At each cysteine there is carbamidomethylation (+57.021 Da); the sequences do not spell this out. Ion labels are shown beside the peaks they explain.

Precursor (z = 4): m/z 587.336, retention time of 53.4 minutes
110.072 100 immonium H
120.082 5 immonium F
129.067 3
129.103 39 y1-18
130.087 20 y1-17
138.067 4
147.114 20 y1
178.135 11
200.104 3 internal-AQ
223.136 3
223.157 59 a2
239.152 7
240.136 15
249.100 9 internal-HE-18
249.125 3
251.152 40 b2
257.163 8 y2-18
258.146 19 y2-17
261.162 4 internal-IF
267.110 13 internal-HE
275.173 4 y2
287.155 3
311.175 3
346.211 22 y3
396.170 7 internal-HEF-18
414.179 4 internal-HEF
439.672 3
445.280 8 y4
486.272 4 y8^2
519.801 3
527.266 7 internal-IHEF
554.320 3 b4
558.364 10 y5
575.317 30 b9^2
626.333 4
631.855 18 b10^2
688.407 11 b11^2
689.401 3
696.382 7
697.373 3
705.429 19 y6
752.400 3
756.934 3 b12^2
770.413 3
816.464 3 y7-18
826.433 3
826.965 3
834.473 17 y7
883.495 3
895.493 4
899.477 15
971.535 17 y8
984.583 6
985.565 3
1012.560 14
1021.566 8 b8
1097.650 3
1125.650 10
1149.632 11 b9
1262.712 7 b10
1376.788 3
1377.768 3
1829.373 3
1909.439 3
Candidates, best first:
1. HIFRPQIEQIIHEFLVAQK, probability 0.99
Bond coverage: 13 of 18
Protein's organism: Homo sapiens
Neutral mass: 2345.315 Da
Order not fixed by the main ion series: H1-I2, F3-R4, P5-E8

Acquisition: The sample was taken from Homo sapiens. Peptide fragmentation: HCD.